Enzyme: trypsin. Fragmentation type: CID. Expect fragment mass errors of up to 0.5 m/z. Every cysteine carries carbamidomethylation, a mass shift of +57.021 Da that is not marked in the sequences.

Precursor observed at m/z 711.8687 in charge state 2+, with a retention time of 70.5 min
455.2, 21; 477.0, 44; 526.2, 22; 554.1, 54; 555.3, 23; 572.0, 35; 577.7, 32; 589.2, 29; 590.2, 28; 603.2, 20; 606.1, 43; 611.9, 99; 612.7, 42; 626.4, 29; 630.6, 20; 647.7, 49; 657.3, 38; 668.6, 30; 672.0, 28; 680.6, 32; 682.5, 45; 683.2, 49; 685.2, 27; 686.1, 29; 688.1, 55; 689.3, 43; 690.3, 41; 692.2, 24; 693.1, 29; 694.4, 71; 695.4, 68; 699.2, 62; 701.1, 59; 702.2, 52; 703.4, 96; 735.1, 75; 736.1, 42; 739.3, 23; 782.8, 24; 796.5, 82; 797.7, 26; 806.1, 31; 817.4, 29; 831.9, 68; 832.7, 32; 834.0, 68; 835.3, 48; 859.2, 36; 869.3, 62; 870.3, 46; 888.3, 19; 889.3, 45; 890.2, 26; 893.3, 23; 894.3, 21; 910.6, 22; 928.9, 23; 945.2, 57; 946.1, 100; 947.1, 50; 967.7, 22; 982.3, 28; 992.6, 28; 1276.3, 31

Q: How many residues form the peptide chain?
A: Length: 12 residues.

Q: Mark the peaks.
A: y6 = 735.1, y7 = 834.0, b6 = 688.1, y4 = 477.0, y5 = 606.1, y6 isotope = 736.1, b11 = 1276.3, b5 = 589.2

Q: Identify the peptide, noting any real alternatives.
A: SLFQLVEECGLK
Estimated confidence: 99%

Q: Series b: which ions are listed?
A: b5, b6 and b11.

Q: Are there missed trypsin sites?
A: Missed cleavages: none.